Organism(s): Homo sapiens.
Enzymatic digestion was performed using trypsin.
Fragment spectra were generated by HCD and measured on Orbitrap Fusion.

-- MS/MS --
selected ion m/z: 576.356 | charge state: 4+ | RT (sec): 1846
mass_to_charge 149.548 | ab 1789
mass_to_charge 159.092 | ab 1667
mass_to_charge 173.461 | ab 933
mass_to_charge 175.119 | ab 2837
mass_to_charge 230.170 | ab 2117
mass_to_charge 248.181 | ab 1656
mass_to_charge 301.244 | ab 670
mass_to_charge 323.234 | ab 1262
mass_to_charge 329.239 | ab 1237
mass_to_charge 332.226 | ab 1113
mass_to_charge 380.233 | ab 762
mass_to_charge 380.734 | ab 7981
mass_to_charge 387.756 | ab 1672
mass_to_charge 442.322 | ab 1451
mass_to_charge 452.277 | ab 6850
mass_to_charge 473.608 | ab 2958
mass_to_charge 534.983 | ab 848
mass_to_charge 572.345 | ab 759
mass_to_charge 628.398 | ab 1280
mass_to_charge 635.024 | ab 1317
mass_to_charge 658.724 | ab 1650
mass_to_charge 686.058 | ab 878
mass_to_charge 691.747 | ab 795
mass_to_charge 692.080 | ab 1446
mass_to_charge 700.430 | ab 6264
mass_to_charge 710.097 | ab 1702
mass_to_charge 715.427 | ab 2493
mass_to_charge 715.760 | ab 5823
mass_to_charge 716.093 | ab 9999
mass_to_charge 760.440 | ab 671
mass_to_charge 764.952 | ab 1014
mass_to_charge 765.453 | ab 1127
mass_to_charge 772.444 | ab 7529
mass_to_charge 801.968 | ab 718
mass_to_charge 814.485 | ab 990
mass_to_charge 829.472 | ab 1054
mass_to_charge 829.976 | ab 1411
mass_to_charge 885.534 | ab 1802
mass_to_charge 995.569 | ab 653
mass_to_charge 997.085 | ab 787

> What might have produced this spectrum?
[TMT6plex]-VIWWLK[TMT6plex]DEEIK[TMT6plex]R
How sure: 99%

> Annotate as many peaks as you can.
W immonium 159.092, y1 175.119, whole tag 230.170, a1 301.244, y3^2+ 323.234, b1 329.239, y4^2+ 387.756, b2 442.322, y5^2+ 452.277, b3 628.398, y11^3+ 658.724, b7^2+ 700.430, b11^3+ 710.097, b8^2+ 764.952, b8^2+ M+1 765.453, b4 814.485, b9^2+ 829.472, b9^2+ M+1 829.976, y5-H2O 885.534